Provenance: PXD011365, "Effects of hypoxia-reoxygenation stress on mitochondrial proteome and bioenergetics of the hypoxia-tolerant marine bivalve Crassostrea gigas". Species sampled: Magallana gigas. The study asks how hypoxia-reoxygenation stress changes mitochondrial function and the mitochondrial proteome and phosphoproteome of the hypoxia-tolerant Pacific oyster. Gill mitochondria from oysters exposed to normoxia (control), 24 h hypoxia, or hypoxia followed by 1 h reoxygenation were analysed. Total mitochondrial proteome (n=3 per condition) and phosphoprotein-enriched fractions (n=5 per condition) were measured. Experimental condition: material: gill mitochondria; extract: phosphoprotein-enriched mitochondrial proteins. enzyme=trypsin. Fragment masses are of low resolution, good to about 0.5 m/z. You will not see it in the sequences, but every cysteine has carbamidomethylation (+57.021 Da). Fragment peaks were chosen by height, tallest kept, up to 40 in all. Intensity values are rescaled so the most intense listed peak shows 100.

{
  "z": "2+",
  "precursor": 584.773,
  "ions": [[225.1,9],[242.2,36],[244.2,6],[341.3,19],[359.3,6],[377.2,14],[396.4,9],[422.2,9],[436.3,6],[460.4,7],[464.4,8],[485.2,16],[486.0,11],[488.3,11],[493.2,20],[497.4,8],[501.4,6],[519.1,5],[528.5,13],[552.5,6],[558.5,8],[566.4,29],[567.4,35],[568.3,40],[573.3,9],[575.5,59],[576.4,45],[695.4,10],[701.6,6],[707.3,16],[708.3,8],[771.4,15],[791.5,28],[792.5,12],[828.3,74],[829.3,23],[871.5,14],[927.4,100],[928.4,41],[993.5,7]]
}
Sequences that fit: {"LQVGGEYSCR": "99%"}
Chemical formula: C48H77N15O17S
Theoretical neutral mass: 1167.5343 Da
Bonds covered: 5 of 9
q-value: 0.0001
Precursor neutral mass: 1167.531 Da
Matched peaks: 225.1 -> b2-NH3; 242.2 -> b2; 341.3 -> b3; 377.2 -> y6-H2O++; 422.2 -> y3; 464.4 -> y8++; 528.5 -> y9++; 566.4 -> b6-H2O; 567.4 -> b6-NH3 or y4-H2O; 575.5 -> precursor-H2O++; 771.4 -> y6; 828.3 -> y7; 829.3 -> y7 iso1; 927.4 -> y8; 928.4 -> y8 iso1